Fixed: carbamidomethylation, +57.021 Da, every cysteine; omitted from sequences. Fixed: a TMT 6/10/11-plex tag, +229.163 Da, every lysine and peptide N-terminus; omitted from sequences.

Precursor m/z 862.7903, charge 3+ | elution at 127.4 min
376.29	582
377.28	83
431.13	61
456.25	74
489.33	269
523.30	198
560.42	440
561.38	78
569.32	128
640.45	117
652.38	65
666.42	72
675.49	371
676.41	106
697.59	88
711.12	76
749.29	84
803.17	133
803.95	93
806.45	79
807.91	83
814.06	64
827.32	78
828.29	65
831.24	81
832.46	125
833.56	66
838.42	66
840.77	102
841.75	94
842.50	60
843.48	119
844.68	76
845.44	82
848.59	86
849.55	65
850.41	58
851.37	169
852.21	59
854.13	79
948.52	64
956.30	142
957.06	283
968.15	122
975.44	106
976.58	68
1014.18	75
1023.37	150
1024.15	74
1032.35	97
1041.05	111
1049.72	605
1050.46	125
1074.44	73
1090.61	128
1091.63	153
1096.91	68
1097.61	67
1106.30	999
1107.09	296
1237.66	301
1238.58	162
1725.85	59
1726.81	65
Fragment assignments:
- y1, 376.29
- y2, 489.33
- y3, 560.42
- y10++, 749.29
- y11++, 806.45
- b2, 456.25
- b3, 569.32
- b4, 640.45
- b5, 697.59
- b7, 975.44
- b8, 1090.61
- b9, 1237.66
- b12++, 814.06
- b13, 1725.85
- b14++, 956.30
- b15++, 1014.18
- b16++, 1049.72
- b17++, 1106.30
- y5-H2O, 843.48
- y9-H2O++, 666.42
- b6-H2O, 842.50
- a6, 832.46
- y4 or y9++, 675.49
- y1 M+1, 377.28
- y3 M+1, 561.38
- y5-H2O M+1, 844.68
- b7 M+1, 976.58
- b9 M+1, 1238.58
Best hit: LLLAGYDDFNCN[Deamidated]VWDALK
Conf.: low, 60%
Other possibilities: LLLAGYDDFN[Deamidated]CNVWDALK [very low, 35%]
Protein match: Guanine nucleotide-binding protein G(I)/G(S)/G(T) subunit beta-1 (GNB1, P62873); Residues: 284-301; Species: Homo sapiens

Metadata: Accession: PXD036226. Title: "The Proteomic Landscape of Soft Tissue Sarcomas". Origin (species): Homo sapiens. Recorded for this sample: material: formalin-fixed paraffin-embedded tumour tissue; clinical group: soft tissue sarcoma; mixed: 10 sarcoma patient samples plus pooled reference; fraction: high-pH fraction 05. Cleavage enzyme: trypsin. Acquired on Orbitrap Fusion Lumos with CID. Fragment m/z values are accurate only to about 0.5.